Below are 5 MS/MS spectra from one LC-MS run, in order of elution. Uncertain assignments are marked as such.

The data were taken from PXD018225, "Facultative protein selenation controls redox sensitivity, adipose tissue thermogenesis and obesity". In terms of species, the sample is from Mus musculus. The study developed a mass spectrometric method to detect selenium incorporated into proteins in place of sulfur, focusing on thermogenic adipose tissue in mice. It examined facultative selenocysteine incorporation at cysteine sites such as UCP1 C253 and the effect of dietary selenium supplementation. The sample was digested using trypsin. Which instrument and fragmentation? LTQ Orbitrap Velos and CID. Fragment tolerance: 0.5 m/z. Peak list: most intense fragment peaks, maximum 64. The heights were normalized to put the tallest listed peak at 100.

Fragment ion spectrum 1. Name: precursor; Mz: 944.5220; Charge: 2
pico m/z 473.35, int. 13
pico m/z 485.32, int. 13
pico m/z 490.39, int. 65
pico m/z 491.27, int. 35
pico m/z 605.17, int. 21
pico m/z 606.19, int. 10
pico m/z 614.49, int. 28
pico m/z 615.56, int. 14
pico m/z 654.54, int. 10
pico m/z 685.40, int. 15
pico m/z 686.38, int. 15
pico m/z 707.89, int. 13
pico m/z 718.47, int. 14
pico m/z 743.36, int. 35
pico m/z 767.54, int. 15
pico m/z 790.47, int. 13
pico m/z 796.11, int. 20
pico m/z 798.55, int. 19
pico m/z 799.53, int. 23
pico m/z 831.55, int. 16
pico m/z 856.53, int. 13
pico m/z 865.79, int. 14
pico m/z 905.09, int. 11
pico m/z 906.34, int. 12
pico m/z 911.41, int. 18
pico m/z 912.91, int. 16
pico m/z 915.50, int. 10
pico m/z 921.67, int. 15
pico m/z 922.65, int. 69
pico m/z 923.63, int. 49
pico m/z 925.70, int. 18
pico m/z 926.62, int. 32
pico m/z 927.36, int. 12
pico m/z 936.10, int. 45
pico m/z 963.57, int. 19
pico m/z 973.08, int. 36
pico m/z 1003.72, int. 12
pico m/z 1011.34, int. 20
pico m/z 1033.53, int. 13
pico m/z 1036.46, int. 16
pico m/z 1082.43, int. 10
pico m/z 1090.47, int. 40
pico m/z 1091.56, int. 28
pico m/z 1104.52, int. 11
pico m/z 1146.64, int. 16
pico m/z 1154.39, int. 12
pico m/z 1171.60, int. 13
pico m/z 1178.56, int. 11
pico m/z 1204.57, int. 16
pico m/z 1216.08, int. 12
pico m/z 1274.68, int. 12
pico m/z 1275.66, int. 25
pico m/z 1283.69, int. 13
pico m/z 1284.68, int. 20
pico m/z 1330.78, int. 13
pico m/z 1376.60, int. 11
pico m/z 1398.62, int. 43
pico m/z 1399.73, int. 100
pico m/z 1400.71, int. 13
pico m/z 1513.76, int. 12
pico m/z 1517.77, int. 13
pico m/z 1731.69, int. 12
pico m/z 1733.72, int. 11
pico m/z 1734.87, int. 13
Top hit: [TMT6plex]-AALEALGSC[Nethylmaleimide]LN[Deamidated]NK[TMT6plex]
How sure: 98%
Fragment matches:
pico m/z 473.35, int. 13 y2-NH3
pico m/z 485.32, int. 13 b3
pico m/z 490.39, int. 65 y2
pico m/z 491.27, int. 35 unknown
pico m/z 605.17, int. 21 y3
pico m/z 606.19, int. 10 y3 iso1
pico m/z 614.49, int. 28 b4
pico m/z 615.56, int. 14 b4 iso1
pico m/z 654.54, int. 10 unknown
pico m/z 685.40, int. 15 b5
pico m/z 686.38, int. 15 unknown
pico m/z 707.89, int. 13 unknown
pico m/z 718.47, int. 14 y4
pico m/z 743.36, int. 35 unknown
pico m/z 767.54, int. 15 unknown
pico m/z 790.47, int. 13 unknown
pico m/z 796.11, int. 20 unknown
pico m/z 798.55, int. 19 b6
pico m/z 799.53, int. 23 unknown
pico m/z 831.55, int. 16 unknown
pico m/z 856.53, int. 13 unknown
pico m/z 865.79, int. 14 unknown
pico m/z 905.09, int. 11 unknown
pico m/z 906.34, int. 12 unknown
pico m/z 911.41, int. 18 unknown
pico m/z 912.91, int. 16 unknown
pico m/z 915.50, int. 10 unknown
pico m/z 921.67, int. 15 unknown
pico m/z 922.65, int. 69 unknown
pico m/z 923.63, int. 49 unknown
pico m/z 925.70, int. 18 unknown
pico m/z 926.62, int. 32 unknown
pico m/z 927.36, int. 12 unknown
pico m/z 936.10, int. 45 unknown
pico m/z 963.57, int. 19 unknown
pico m/z 973.08, int. 36 unknown
pico m/z 1003.72, int. 12 unknown
pico m/z 1011.34, int. 20 unknown
pico m/z 1033.53, int. 13 y6
pico m/z 1036.46, int. 16 unknown
pico m/z 1082.43, int. 10 unknown
pico m/z 1090.47, int. 40 y7
pico m/z 1091.56, int. 28 y7 iso1
pico m/z 1104.52, int. 11 unknown
pico m/z 1146.64, int. 16 unknown
pico m/z 1154.39, int. 12 unknown
pico m/z 1171.60, int. 13 unknown
pico m/z 1178.56, int. 11 unknown
pico m/z 1204.57, int. 16 unknown
pico m/z 1216.08, int. 12 unknown
pico m/z 1274.68, int. 12 y9
pico m/z 1275.66, int. 25 unknown
pico m/z 1283.69, int. 13 b10
pico m/z 1284.68, int. 20 unknown
pico m/z 1330.78, int. 13 unknown
pico m/z 1376.60, int. 11 unknown
pico m/z 1398.62, int. 43 b11
pico m/z 1399.73, int. 100 unknown
pico m/z 1400.71, int. 13 unknown
pico m/z 1513.76, int. 12 unknown
pico m/z 1517.77, int. 13 unknown
pico m/z 1731.69, int. 12 unknown
pico m/z 1733.72, int. 11 unknown
pico m/z 1734.87, int. 13 unknown

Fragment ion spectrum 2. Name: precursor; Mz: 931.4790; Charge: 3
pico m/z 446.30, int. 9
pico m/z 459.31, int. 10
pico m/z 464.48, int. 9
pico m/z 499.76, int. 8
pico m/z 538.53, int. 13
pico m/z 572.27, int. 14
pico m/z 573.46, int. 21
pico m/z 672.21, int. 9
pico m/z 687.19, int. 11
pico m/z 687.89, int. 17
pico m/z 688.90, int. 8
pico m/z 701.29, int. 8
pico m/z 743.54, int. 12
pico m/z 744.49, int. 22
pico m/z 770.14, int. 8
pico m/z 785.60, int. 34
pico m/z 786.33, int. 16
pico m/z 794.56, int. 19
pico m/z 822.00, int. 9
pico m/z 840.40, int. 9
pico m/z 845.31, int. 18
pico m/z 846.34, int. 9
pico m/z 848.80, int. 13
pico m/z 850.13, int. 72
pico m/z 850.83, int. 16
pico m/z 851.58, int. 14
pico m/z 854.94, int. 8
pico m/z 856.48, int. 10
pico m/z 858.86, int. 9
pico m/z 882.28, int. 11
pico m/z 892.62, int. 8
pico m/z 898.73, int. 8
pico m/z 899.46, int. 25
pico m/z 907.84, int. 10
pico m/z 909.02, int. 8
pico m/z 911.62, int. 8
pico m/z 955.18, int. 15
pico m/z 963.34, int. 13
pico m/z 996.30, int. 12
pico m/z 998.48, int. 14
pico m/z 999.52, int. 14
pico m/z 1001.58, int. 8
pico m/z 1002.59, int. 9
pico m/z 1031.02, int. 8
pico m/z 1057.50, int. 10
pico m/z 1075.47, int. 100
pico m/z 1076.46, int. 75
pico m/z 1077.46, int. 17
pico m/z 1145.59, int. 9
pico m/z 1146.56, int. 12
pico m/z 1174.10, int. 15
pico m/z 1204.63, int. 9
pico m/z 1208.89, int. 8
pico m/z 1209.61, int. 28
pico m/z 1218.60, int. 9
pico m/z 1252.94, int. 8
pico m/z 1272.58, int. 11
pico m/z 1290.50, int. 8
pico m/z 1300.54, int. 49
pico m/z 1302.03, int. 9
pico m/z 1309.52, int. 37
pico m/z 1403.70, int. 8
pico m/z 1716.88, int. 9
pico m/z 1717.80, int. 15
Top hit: [TMT6plex]-VASGQALAAFC[Nethylmaleimide]LTEPSSGSDVASIR selected as M+1
How sure: 80%
Fragment matches:
pico m/z 446.30, int. 9 y4
pico m/z 459.31, int. 10 a3
pico m/z 464.48, int. 9 unknown
pico m/z 499.76, int. 8 b9^2
pico m/z 538.53, int. 13 y11^2
pico m/z 572.27, int. 14 unknown
pico m/z 573.46, int. 21 unknown
pico m/z 672.21, int. 9 b5
pico m/z 687.19, int. 11 unknown
pico m/z 687.89, int. 17 unknown
pico m/z 688.90, int. 8 unknown
pico m/z 701.29, int. 8 unknown
pico m/z 743.54, int. 12 b6
pico m/z 744.49, int. 22 unknown
pico m/z 770.14, int. 8 unknown
pico m/z 785.60, int. 34 b13-H2O^2
pico m/z 786.33, int. 16 y8-H2O
pico m/z 794.56, int. 19 b13^2
pico m/z 822.00, int. 9 unknown
pico m/z 840.40, int. 9 unknown
pico m/z 845.31, int. 18 unknown
pico m/z 846.34, int. 9 unknown
pico m/z 848.80, int. 13 unknown
pico m/z 850.13, int. 72 b14-H2O^2
pico m/z 850.83, int. 16 unknown
pico m/z 851.58, int. 14 unknown
pico m/z 854.94, int. 8 unknown
pico m/z 856.48, int. 10 b7
pico m/z 858.86, int. 9 b14^2
pico m/z 882.28, int. 11 unknown
pico m/z 892.62, int. 8 unknown
pico m/z 898.73, int. 8 b15-H2O^2
pico m/z 899.46, int. 25 unknown
pico m/z 907.84, int. 10 b15^2
pico m/z 909.02, int. 8 unknown
pico m/z 911.62, int. 8 unknown
pico m/z 955.18, int. 15 unknown
pico m/z 963.34, int. 13 unknown
pico m/z 996.30, int. 12 unknown
pico m/z 998.48, int. 14 b9
pico m/z 999.52, int. 14 unknown
pico m/z 1001.58, int. 8 unknown
pico m/z 1002.59, int. 9 unknown
pico m/z 1031.02, int. 8 unknown
pico m/z 1057.50, int. 10 y11-H2O or b19-H2O^2
pico m/z 1075.47, int. 100 y11
pico m/z 1076.46, int. 75 y11 iso1
pico m/z 1077.46, int. 17 unknown
pico m/z 1145.59, int. 9 b10
pico m/z 1146.56, int. 12 unknown
pico m/z 1174.10, int. 15 unknown
pico m/z 1204.63, int. 9 y12
pico m/z 1208.89, int. 8 unknown
pico m/z 1209.61, int. 28 unknown
pico m/z 1218.60, int. 9 unknown
pico m/z 1252.94, int. 8 b23^2
pico m/z 1272.58, int. 11 unknown
pico m/z 1290.50, int. 8 unknown
pico m/z 1300.54, int. 49 b24-H2O^2
pico m/z 1302.03, int. 9 unknown
pico m/z 1309.52, int. 37 b24^2
pico m/z 1403.70, int. 8 unknown
pico m/z 1716.88, int. 9 b14
pico m/z 1717.80, int. 15 unknown

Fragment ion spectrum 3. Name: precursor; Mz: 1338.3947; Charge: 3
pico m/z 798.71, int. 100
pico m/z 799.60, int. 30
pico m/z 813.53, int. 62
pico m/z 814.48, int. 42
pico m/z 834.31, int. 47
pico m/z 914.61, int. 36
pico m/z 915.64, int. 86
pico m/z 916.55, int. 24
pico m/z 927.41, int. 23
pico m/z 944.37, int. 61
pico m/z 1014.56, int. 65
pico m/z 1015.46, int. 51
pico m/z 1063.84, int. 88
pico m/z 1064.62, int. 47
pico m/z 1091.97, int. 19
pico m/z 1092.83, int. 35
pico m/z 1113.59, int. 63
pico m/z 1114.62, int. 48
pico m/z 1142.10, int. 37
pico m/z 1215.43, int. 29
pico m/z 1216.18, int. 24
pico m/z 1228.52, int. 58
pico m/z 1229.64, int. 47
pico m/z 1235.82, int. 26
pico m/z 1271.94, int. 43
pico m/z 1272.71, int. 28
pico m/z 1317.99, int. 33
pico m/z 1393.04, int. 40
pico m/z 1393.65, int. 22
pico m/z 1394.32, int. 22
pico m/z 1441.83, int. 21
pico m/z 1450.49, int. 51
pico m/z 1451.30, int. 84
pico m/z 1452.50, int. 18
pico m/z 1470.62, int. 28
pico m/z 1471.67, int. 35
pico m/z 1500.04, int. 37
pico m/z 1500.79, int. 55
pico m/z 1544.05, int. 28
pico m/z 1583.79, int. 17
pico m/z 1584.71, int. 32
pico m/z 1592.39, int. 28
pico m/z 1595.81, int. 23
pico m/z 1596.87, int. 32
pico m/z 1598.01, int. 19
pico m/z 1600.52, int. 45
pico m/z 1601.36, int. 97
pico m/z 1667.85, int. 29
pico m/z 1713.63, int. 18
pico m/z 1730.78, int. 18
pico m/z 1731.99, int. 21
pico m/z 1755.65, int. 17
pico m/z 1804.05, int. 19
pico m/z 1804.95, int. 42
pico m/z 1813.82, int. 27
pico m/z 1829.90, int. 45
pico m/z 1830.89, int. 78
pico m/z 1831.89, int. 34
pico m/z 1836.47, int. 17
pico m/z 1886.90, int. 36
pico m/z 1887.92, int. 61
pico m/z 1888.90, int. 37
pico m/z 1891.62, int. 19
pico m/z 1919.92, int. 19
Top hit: [TMT6plex]-LITK[TMT6plex]PQNLNDAYGPPSN[Deamidated]FLEIDVSNPQTVGVGR
How sure: 40%
Lower-ranked matches: [TMT6plex]-LITK[TMT6plex]PQN[Deamidated]LNDAYGPPSNFLEIDVSNPQTVGVGR - 25%; [TMT6plex]-LITK[TMT6plex]PQNLN[Deamidated]DAYGPPSNFLEIDVSNPQTVGVGR - 20%; [TMT6plex]-LITK[TMT6plex]PQ[Deamidated]NLNDAYGPPSNFLEIDVSNPQTVGVGR - 10%
The fragments leave the site open.
Fragment matches (best match):
pico m/z 798.71, int. 100 b10^2
pico m/z 799.60, int. 30 unknown
pico m/z 813.53, int. 62 y8
pico m/z 814.48, int. 42 y8 iso1
pico m/z 834.31, int. 47 b11^2
pico m/z 914.61, int. 36 b4
pico m/z 915.64, int. 86 b12^2
pico m/z 916.55, int. 24 unknown
pico m/z 927.41, int. 23 y9
pico m/z 944.37, int. 61 b13^2
pico m/z 1014.56, int. 65 y10
pico m/z 1015.46, int. 51 unknown
pico m/z 1063.84, int. 88 y20^2
pico m/z 1064.62, int. 47 unknown
pico m/z 1091.97, int. 19 unknown
pico m/z 1092.83, int. 35 y21^2
pico m/z 1113.59, int. 63 y11
pico m/z 1114.62, int. 48 y11 iso1
pico m/z 1142.10, int. 37 b17^2
pico m/z 1215.43, int. 29 b18^2
pico m/z 1216.18, int. 24 unknown
pico m/z 1228.52, int. 58 y12
pico m/z 1229.64, int. 47 y12 iso1
pico m/z 1235.82, int. 26 b7-H2O
pico m/z 1271.94, int. 43 unknown
pico m/z 1272.71, int. 28 unknown
pico m/z 1317.99, int. 33 unknown
pico m/z 1393.04, int. 40 unknown
pico m/z 1393.65, int. 22 b21^2
pico m/z 1394.32, int. 22 unknown
pico m/z 1441.83, int. 21 b22-H2O^2
pico m/z 1450.49, int. 51 unknown
pico m/z 1451.30, int. 84 unknown
pico m/z 1452.50, int. 18 unknown
pico m/z 1470.62, int. 28 y14
pico m/z 1471.67, int. 35 unknown
pico m/z 1500.04, int. 37 unknown
pico m/z 1500.79, int. 55 b23^2
pico m/z 1544.05, int. 28 b24^2
pico m/z 1583.79, int. 17 y15
pico m/z 1584.71, int. 32 unknown
pico m/z 1592.39, int. 28 unknown
pico m/z 1595.81, int. 23 b10
pico m/z 1596.87, int. 32 unknown
pico m/z 1598.01, int. 19 unknown
pico m/z 1600.52, int. 45 unknown
pico m/z 1601.36, int. 97 unknown
pico m/z 1667.85, int. 29 unknown
pico m/z 1713.63, int. 18 b27^2
pico m/z 1730.78, int. 18 y16
pico m/z 1731.99, int. 21 unknown
pico m/z 1755.65, int. 17 unknown
pico m/z 1804.05, int. 19 unknown
pico m/z 1804.95, int. 42 unknown
pico m/z 1813.82, int. 27 b29^2
pico m/z 1829.90, int. 45 b12
pico m/z 1830.89, int. 78 unknown
pico m/z 1831.89, int. 34 unknown
pico m/z 1836.47, int. 17 unknown
pico m/z 1886.90, int. 36 b13
pico m/z 1887.92, int. 61 unknown
pico m/z 1888.90, int. 37 unknown
pico m/z 1891.62, int. 19 b31^2
pico m/z 1919.92, int. 19 b32^2

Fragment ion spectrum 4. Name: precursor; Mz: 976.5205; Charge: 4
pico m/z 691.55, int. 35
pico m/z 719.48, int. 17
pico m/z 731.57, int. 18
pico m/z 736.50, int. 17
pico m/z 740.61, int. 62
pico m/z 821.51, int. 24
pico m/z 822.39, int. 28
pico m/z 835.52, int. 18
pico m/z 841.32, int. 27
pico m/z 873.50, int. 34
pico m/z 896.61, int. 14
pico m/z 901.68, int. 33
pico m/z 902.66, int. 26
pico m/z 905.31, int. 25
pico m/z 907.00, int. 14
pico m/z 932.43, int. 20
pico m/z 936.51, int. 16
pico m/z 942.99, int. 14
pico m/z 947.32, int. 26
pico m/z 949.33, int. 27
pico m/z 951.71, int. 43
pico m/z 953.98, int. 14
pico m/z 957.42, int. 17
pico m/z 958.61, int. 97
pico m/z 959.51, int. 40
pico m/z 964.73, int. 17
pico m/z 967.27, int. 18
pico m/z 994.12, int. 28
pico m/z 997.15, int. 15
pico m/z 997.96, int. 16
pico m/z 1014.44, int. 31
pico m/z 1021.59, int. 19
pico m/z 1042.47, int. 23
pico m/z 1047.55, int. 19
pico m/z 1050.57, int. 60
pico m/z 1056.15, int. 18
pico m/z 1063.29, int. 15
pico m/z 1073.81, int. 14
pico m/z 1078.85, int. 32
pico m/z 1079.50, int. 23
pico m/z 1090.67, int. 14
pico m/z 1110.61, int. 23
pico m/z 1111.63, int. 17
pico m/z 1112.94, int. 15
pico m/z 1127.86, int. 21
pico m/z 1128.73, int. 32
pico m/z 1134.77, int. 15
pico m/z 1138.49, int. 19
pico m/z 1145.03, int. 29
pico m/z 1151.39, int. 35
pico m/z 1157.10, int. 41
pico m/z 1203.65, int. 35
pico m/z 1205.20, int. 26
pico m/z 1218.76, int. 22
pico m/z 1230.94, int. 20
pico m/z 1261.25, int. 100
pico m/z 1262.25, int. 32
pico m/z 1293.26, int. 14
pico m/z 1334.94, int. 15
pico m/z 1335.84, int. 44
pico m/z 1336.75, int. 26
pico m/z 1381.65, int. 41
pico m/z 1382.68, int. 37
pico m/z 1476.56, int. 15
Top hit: [TMT6plex]-EGLMVGHQ[Deamidated]PSTLPPELPSGPPGLPSSPLPEEVLGTR
How sure: 35%
Fragment matches:
pico m/z 691.55, int. 35 y13^2
pico m/z 719.48, int. 17 unknown
pico m/z 731.57, int. 18 unknown
pico m/z 736.50, int. 17 unknown
pico m/z 740.61, int. 62 unknown
pico m/z 821.51, int. 24 unknown
pico m/z 822.39, int. 28 unknown
pico m/z 835.52, int. 18 unknown
pico m/z 841.32, int. 27 unknown
pico m/z 873.50, int. 34 y17^2
pico m/z 896.61, int. 14 unknown
pico m/z 901.68, int. 33 unknown
pico m/z 902.66, int. 26 unknown
pico m/z 905.31, int. 25 unknown
pico m/z 907.00, int. 14 unknown
pico m/z 932.43, int. 20 unknown
pico m/z 936.51, int. 16 unknown
pico m/z 942.99, int. 14 unknown
pico m/z 947.32, int. 26 unknown
pico m/z 949.33, int. 27 unknown
pico m/z 951.71, int. 43 unknown
pico m/z 953.98, int. 14 unknown
pico m/z 957.42, int. 17 unknown
pico m/z 958.61, int. 97 unknown
pico m/z 959.51, int. 40 unknown
pico m/z 964.73, int. 17 unknown
pico m/z 967.27, int. 18 unknown
pico m/z 994.12, int. 28 y20^2
pico m/z 997.15, int. 15 unknown
pico m/z 997.96, int. 16 unknown
pico m/z 1014.44, int. 31 unknown
pico m/z 1021.59, int. 19 unknown
pico m/z 1042.47, int. 23 unknown
pico m/z 1047.55, int. 19 unknown
pico m/z 1050.57, int. 60 y21^2
pico m/z 1056.15, int. 18 unknown
pico m/z 1063.29, int. 15 unknown
pico m/z 1073.81, int. 14 unknown
pico m/z 1078.85, int. 32 unknown
pico m/z 1079.50, int. 23 b19^2
pico m/z 1090.67, int. 14 unknown
pico m/z 1110.61, int. 23 y10
pico m/z 1111.63, int. 17 y10 iso1
pico m/z 1112.94, int. 15 unknown
pico m/z 1127.86, int. 21 unknown
pico m/z 1128.73, int. 32 unknown
pico m/z 1134.77, int. 15 unknown
pico m/z 1138.49, int. 19 unknown
pico m/z 1145.03, int. 29 unknown
pico m/z 1151.39, int. 35 unknown
pico m/z 1157.10, int. 41 unknown
pico m/z 1203.65, int. 35 unknown
pico m/z 1205.20, int. 26 b22^2
pico m/z 1218.76, int. 22 unknown
pico m/z 1230.94, int. 20 unknown
pico m/z 1261.25, int. 100 unknown
pico m/z 1262.25, int. 32 unknown
pico m/z 1293.26, int. 14 unknown
pico m/z 1334.94, int. 15 unknown
pico m/z 1335.84, int. 44 unknown
pico m/z 1336.75, int. 26 unknown
pico m/z 1381.65, int. 41 y13
pico m/z 1382.68, int. 37 y13 iso1
pico m/z 1476.56, int. 15 unknown

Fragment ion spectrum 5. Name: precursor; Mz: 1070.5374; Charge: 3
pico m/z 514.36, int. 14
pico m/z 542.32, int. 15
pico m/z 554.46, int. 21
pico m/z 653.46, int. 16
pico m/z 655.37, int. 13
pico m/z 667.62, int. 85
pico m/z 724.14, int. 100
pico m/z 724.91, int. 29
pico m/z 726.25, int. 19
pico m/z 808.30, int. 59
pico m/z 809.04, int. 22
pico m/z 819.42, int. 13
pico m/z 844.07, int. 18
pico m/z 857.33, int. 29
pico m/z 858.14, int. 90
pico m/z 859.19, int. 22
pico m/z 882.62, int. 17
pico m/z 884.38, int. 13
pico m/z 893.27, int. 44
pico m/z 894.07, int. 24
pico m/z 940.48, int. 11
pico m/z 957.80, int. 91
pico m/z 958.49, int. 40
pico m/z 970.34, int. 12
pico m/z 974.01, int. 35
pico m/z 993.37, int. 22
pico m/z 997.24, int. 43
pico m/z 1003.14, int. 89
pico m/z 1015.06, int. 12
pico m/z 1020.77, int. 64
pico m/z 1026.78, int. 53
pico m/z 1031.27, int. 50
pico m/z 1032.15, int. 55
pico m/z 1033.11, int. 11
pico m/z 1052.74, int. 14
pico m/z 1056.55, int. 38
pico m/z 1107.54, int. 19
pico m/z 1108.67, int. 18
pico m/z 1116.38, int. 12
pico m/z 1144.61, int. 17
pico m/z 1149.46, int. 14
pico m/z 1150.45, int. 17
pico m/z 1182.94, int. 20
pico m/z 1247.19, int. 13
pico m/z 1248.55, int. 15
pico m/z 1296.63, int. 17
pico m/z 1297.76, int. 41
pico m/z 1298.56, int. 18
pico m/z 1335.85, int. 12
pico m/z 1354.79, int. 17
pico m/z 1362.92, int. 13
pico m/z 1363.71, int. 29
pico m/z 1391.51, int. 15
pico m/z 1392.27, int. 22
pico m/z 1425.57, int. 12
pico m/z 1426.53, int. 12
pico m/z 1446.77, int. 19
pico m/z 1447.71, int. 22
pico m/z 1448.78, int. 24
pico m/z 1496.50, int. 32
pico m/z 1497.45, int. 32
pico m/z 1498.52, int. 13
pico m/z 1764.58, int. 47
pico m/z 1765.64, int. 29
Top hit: [TMT6plex]-FRLNFLSPELPAVAEFSTNETMGHSAD
How sure: 90%
Fragment matches:
pico m/z 514.36, int. 14 unknown
pico m/z 542.32, int. 15 unknown
pico m/z 554.46, int. 21 b7^2
pico m/z 653.46, int. 16 unknown
pico m/z 655.37, int. 13 unknown
pico m/z 667.62, int. 85 b9^2
pico m/z 724.14, int. 100 b10^2
pico m/z 724.91, int. 29 unknown
pico m/z 726.25, int. 19 unknown
pico m/z 808.30, int. 59 b12^2
pico m/z 809.04, int. 22 unknown
pico m/z 819.42, int. 13 unknown
pico m/z 844.07, int. 18 unknown
pico m/z 857.33, int. 29 b13^2
pico m/z 858.14, int. 90 unknown
pico m/z 859.19, int. 22 unknown
pico m/z 882.62, int. 17 y17^2
pico m/z 884.38, int. 13 unknown
pico m/z 893.27, int. 44 b14^2
pico m/z 894.07, int. 24 unknown
pico m/z 940.48, int. 11 unknown
pico m/z 957.80, int. 91 b15^2
pico m/z 958.49, int. 40 unknown
pico m/z 970.34, int. 12 unknown
pico m/z 974.01, int. 35 unknown
pico m/z 993.37, int. 22 unknown
pico m/z 997.24, int. 43 unknown
pico m/z 1003.14, int. 89 unknown
pico m/z 1015.06, int. 12 unknown
pico m/z 1020.77, int. 64 b6
pico m/z 1026.78, int. 53 unknown
pico m/z 1031.27, int. 50 b16^2
pico m/z 1032.15, int. 55 unknown
pico m/z 1033.11, int. 11 unknown
pico m/z 1052.74, int. 14 unknown
pico m/z 1056.55, int. 38 unknown
pico m/z 1107.54, int. 19 b7
pico m/z 1108.67, int. 18 unknown
pico m/z 1116.38, int. 12 b18-H2O^2
pico m/z 1144.61, int. 17 unknown
pico m/z 1149.46, int. 14 y11
pico m/z 1150.45, int. 17 unknown
pico m/z 1182.94, int. 20 unknown
pico m/z 1247.19, int. 13 unknown
pico m/z 1248.55, int. 15 unknown
pico m/z 1296.63, int. 17 y12
pico m/z 1297.76, int. 41 unknown
pico m/z 1298.56, int. 18 unknown
pico m/z 1335.85, int. 12 unknown
pico m/z 1354.79, int. 17 unknown
pico m/z 1362.92, int. 13 b22^2
pico m/z 1363.71, int. 29 unknown
pico m/z 1391.51, int. 15 b23^2
pico m/z 1392.27, int. 22 unknown
pico m/z 1425.57, int. 12 y13
pico m/z 1426.53, int. 12 y13 iso1
pico m/z 1446.77, int. 19 b10
pico m/z 1447.71, int. 22 unknown
pico m/z 1448.78, int. 24 unknown
pico m/z 1496.50, int. 32 y14
pico m/z 1497.45, int. 32 y14 iso1
pico m/z 1498.52, int. 13 unknown
pico m/z 1764.58, int. 47 unknown
pico m/z 1765.64, int. 29 unknown